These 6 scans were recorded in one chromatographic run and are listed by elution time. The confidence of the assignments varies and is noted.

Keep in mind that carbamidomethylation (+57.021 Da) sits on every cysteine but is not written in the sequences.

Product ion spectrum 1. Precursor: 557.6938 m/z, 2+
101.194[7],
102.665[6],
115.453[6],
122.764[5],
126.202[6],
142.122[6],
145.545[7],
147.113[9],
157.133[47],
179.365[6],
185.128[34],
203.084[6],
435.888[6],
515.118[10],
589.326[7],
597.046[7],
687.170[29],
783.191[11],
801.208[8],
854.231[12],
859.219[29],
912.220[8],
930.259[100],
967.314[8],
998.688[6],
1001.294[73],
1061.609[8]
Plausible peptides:
  IAAGDGDDDDE, carrying a sodium ion in place of a proton (+21.982 Da) at an undetermined site (90%)
Assignments:
101.194[7] "unknown",
102.665[6] "unknown",
115.453[6] "unknown",
122.764[5] "unknown",
126.202[6] "unknown",
142.122[6] "unknown",
145.545[7] "unknown",
147.113[9] "unknown",
157.133[47] "a2",
179.365[6] "unknown",
185.128[34] "b2",
203.084[6] "unknown",
435.888[6] "unknown",
515.118[10] "y4",
589.326[7] "unknown",
597.046[7] "unknown",
687.170[29] "y6",
783.191[11] "unknown",
801.208[8] "unknown",
854.231[12] "unknown",
859.219[29] "y8",
912.220[8] "unknown",
930.259[100] "y9",
967.314[8] "b10",
998.688[6] "unknown",
1001.294[73] "y10",
1061.609[8] "unknown"

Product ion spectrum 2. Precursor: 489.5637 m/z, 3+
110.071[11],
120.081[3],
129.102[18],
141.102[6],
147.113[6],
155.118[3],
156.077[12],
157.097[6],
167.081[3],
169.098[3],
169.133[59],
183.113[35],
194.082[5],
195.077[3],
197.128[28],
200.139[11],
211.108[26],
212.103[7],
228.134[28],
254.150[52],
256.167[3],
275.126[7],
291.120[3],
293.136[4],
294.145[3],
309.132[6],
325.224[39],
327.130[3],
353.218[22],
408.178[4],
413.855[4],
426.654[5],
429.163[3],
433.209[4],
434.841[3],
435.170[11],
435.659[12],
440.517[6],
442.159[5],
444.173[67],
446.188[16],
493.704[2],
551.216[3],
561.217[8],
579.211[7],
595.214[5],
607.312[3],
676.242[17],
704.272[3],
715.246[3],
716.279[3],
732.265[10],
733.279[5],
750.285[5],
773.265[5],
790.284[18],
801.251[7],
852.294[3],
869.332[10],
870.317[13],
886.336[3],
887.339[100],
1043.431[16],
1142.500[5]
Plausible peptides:
  LNPVGVPNDDHH[Oxidation]H (50%)
  LNPVGVPNDDH[Oxidation]HH (25%)
Assignments (top candidate):
110.071[11] "imm. H",
120.081[3] "unknown",
129.102[18] "int VG-CO",
141.102[6] "unknown",
147.113[6] "unknown",
155.118[3] "unknown",
156.077[12] "y1",
157.097[6] "int VG",
167.081[3] "unknown",
169.098[3] "unknown",
169.133[59] "int PV-CO",
183.113[35] "unknown",
194.082[5] "unknown",
195.077[3] "unknown",
197.128[28] "int PV",
200.139[11] "a2",
211.108[26] "b2-NH3",
212.103[7] "int NP",
228.134[28] "b2",
254.150[52] "int PVG",
256.167[3] "int VGV",
275.126[7] "unknown",
291.120[3] "y2-H2O",
293.136[4] "unknown",
294.145[3] "unknown",
309.132[6] "y2",
325.224[39] "unknown",
327.130[3] "int PND",
353.218[22] "int PVGV",
408.178[4] "unknown",
413.855[4] "y11+++",
426.654[5] "unknown",
429.163[3] "unknown",
433.209[4] "unknown",
434.841[3] "unknown",
435.170[11] "y7-H2O++",
435.659[12] "y7-NH3++",
440.517[6] "unknown",
442.159[5] "int PNDD",
444.173[67] "y7++",
446.188[16] "y3",
493.704[2] "y8++",
551.216[3] "unknown",
561.217[8] "y4",
579.211[7] "int PNDDH",
595.214[5] "unknown",
607.312[3] "unknown",
676.242[17] "y5",
704.272[3] "unknown",
715.246[3] "unknown",
716.279[3] "unknown",
732.265[10] "int PNDDHH[Oxidation]",
733.279[5] "unknown",
750.285[5] "unknown",
773.265[5] "y6-NH3",
790.284[18] "y6",
801.251[7] "unknown",
852.294[3] "unknown",
869.332[10] "y7-H2O",
870.317[13] "y7-NH3",
886.336[3] "unknown",
887.339[100] "y7",
1043.431[16] "y9",
1142.500[5] "y10"

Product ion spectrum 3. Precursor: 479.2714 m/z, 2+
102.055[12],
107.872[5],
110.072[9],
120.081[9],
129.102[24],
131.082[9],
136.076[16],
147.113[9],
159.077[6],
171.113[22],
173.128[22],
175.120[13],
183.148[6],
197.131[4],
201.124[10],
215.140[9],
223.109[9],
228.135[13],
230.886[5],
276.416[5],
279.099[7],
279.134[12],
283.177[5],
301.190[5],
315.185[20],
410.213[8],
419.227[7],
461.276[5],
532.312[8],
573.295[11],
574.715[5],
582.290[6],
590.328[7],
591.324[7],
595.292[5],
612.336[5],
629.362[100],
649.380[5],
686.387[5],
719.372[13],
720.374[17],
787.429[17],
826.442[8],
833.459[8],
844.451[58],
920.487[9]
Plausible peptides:
  LGGTPLE[Methyl]TR (85%)
Theoretical neutral mass: 956.5291 Da
Mass error: -0.9 ppm
Backbone bonds with an ion: 7 of 8
Assignments:
102.055[12] "unknown",
107.872[5] "unknown",
110.072[9] "unknown",
120.081[9] "unknown",
129.102[24] "unknown",
131.082[9] "int GT-CO",
136.076[16] "unknown",
147.113[9] "unknown",
159.077[6] "int GT",
171.113[22] "b2",
173.128[22] "unknown",
175.120[13] "y1",
183.148[6] "unknown",
197.131[4] "unknown",
201.124[10] "unknown",
215.140[9] "unknown",
223.109[9] "unknown",
228.135[13] "b3",
230.886[5] "unknown",
276.416[5] "unknown",
279.099[7] "unknown",
279.134[12] "unknown",
283.177[5] "unknown",
301.190[5] "unknown",
315.185[20] "y5++",
410.213[8] "unknown",
419.227[7] "y3",
461.276[5] "unknown",
532.312[8] "y4",
573.295[11] "unknown",
574.715[5] "unknown",
582.290[6] "unknown",
590.328[7] "unknown",
591.324[7] "unknown",
595.292[5] "unknown",
612.336[5] "y5-NH3",
629.362[100] "y5",
649.380[5] "unknown",
686.387[5] "unknown",
719.372[13] "unknown",
720.374[17] "unknown",
787.429[17] "y7",
826.442[8] "y8-H2O",
833.459[8] "unknown",
844.451[58] "y8",
920.487[9] "unknown"

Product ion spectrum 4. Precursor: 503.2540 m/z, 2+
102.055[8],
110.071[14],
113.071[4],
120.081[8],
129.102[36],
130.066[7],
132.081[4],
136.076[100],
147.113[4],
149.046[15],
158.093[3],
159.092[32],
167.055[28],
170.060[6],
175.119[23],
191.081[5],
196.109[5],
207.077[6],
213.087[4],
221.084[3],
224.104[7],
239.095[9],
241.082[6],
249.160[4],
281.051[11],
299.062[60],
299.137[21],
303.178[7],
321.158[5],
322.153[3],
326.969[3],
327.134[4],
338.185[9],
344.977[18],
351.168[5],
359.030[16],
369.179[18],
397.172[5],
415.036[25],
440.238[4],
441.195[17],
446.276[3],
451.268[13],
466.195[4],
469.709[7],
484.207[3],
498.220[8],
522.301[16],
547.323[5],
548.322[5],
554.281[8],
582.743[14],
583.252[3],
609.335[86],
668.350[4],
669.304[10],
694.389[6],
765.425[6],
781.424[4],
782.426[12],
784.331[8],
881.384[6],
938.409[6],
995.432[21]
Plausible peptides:
  EE[Dehydrated]GVSALYR (45%)
  E[Dehydrated]EGVSALYR (45%)
Assignments (top candidate):
102.055[8] "a1",
110.071[14] "unknown",
113.071[4] "unknown",
120.081[8] "unknown",
129.102[36] "unknown",
130.066[7] "unknown",
132.081[4] "unknown",
136.076[100] "imm. Y",
147.113[4] "unknown",
149.046[15] "unknown",
158.093[3] "y1-NH3",
159.092[32] "unknown",
167.055[28] "unknown",
170.060[6] "unknown",
175.119[23] "y1",
191.081[5] "unknown",
196.109[5] "unknown",
207.077[6] "unknown",
213.087[4] "a2",
221.084[3] "unknown",
224.104[7] "unknown",
239.095[9] "unknown",
241.082[6] "b2",
249.160[4] "unknown",
281.051[11] "unknown",
299.062[60] "unknown",
299.137[21] "unknown",
303.178[7] "unknown",
321.158[5] "y2-NH3",
322.153[3] "unknown",
326.969[3] "unknown",
327.134[4] "unknown",
338.185[9] "y2",
344.977[18] "unknown",
351.168[5] "unknown",
359.030[16] "unknown",
369.179[18] "a4",
397.172[5] "b4",
415.036[25] "unknown",
440.238[4] "unknown",
441.195[17] "unknown",
446.276[3] "unknown",
451.268[13] "y3",
466.195[4] "b5-H2O",
469.709[7] "unknown",
484.207[3] "b5",
498.220[8] "unknown",
522.301[16] "y4",
547.323[5] "unknown",
548.322[5] "unknown",
554.281[8] "unknown",
582.743[14] "unknown",
583.252[3] "unknown",
609.335[86] "y5",
668.350[4] "unknown",
669.304[10] "unknown",
694.389[6] "unknown",
765.425[6] "y7",
781.424[4] "unknown",
782.426[12] "unknown",
784.331[8] "unknown",
881.384[6] "unknown",
938.409[6] "unknown",
995.432[21] "unknown"

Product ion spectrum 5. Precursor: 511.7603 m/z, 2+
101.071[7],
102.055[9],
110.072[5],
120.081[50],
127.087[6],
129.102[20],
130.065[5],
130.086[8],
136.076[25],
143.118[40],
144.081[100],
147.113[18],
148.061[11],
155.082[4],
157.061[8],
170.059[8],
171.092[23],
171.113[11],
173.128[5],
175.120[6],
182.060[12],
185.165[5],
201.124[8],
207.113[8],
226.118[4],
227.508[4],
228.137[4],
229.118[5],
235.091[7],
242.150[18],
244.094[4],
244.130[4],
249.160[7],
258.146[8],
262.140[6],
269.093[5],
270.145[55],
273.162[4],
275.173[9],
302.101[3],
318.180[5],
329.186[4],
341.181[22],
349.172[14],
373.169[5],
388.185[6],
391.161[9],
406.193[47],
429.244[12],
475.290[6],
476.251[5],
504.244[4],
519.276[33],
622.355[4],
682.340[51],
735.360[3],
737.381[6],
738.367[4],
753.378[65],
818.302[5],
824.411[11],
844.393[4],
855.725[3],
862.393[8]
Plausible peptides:
  [Formyl]-GALAYIGSDK (85%)
Theoretical neutral mass: 1021.5080 Da
Mass error: -1.9 ppm
Backbone bonds with an ion: 8 of 9
Assignments:
101.071[7] "unknown",
102.055[9] "unknown",
110.072[5] "unknown",
120.081[50] "unknown",
127.087[6] "unknown",
129.102[20] "y1-H2O",
130.065[5] "unknown",
130.086[8] "y1-NH3",
136.076[25] "imm. Y",
143.118[40] "int IG-CO",
144.081[100] "unknown",
147.113[18] "y1",
148.061[11] "unknown",
155.082[4] "unknown",
157.061[8] "b2",
170.059[8] "unknown",
171.092[23] "unknown",
171.113[11] "int IG",
173.128[5] "unknown",
175.120[6] "unknown",
182.060[12] "unknown",
185.165[5] "unknown",
201.124[8] "unknown",
207.113[8] "unknown",
226.118[4] "unknown",
227.508[4] "unknown",
228.137[4] "unknown",
229.118[5] "unknown",
235.091[7] "unknown",
242.150[18] "a3",
244.094[4] "unknown",
244.130[4] "y2-H2O",
249.160[7] "unknown",
258.146[8] "int IGS",
262.140[6] "y2",
269.093[5] "unknown",
270.145[55] "b3",
273.162[4] "unknown",
275.173[9] "unknown",
302.101[3] "unknown",
318.180[5] "unknown",
329.186[4] "unknown",
341.181[22] "b4",
349.172[14] "y3",
373.169[5] "int IGSD",
388.185[6] "y4-H2O",
391.161[9] "unknown",
406.193[47] "y4",
429.244[12] "unknown",
475.290[6] "unknown",
476.251[5] "a5",
504.244[4] "b5",
519.276[33] "y5",
622.355[4] "unknown",
682.340[51] "y6",
735.360[3] "y7-H2O",
737.381[6] "unknown",
738.367[4] "unknown",
753.378[65] "y7",
818.302[5] "unknown",
824.411[11] "unknown",
844.393[4] "unknown",
855.725[3] "unknown",
862.393[8] "unknown"

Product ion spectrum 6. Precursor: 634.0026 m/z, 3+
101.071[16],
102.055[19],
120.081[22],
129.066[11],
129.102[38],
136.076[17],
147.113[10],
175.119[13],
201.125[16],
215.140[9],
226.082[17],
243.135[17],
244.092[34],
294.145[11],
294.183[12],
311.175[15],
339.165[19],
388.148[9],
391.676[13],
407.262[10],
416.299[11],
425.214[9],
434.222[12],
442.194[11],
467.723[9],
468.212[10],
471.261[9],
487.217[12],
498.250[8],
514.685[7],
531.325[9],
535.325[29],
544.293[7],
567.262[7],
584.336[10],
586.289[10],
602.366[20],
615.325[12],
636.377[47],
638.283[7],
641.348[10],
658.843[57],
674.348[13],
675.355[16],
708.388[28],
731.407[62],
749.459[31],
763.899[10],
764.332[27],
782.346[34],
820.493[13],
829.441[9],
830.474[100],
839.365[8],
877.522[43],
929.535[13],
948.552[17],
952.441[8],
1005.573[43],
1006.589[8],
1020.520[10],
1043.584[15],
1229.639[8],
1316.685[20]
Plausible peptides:
  [Formyl]-GKHDTAGSIGAGALTGALFK (40%)
  GK[Formyl]HDTAGSIGAGALTGALFK (35%)
Assignments (top candidate):
101.071[16] "unknown",
102.055[19] "unknown",
120.081[22] "imm. F",
129.066[11] "unknown",
129.102[38] "y1-H2O",
136.076[17] "unknown",
147.113[10] "y1",
175.119[13] "unknown",
201.125[16] "unknown",
215.140[9] "unknown",
226.082[17] "unknown",
243.135[17] "unknown",
244.092[34] "unknown",
294.145[11] "unknown",
294.183[12] "y2",
311.175[15] "unknown",
339.165[19] "unknown",
388.148[9] "unknown",
391.676[13] "b8++",
407.262[10] "y3",
416.299[11] "unknown",
425.214[9] "unknown",
434.222[12] "unknown",
442.194[11] "unknown",
467.723[9] "b10-H2O++",
468.212[10] "b10-NH3++",
471.261[9] "unknown",
487.217[12] "unknown",
498.250[8] "unknown",
514.685[7] "unknown",
531.325[9] "unknown",
535.325[29] "y5",
544.293[7] "unknown",
567.262[7] "b5",
584.336[10] "unknown",
586.289[10] "unknown",
602.366[20] "unknown",
615.325[12] "unknown",
636.377[47] "y6",
638.283[7] "b6",
641.348[10] "unknown",
658.843[57] "unknown",
674.348[13] "b15-H2O++",
675.355[16] "unknown",
708.388[28] "unknown",
731.407[62] "unknown",
749.459[31] "y7",
763.899[10] "unknown",
764.332[27] "b8-H2O",
782.346[34] "b8",
820.493[13] "y8",
829.441[9] "unknown",
830.474[100] "unknown",
839.365[8] "unknown",
877.522[43] "y9",
929.535[13] "unknown",
948.552[17] "y10",
952.441[8] "b10",
1005.573[43] "y11",
1006.589[8] "unknown",
1020.520[10] "unknown",
1043.584[15] "unknown",
1229.639[8] "unknown",
1316.685[20] "unknown"

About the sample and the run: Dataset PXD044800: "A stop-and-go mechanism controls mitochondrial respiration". Organism of origin: Saccharomyces cerevisiae. Sample details: material: mitochondria. Protease used: trypsin. Which instrument? Orbitrap Exploris 480.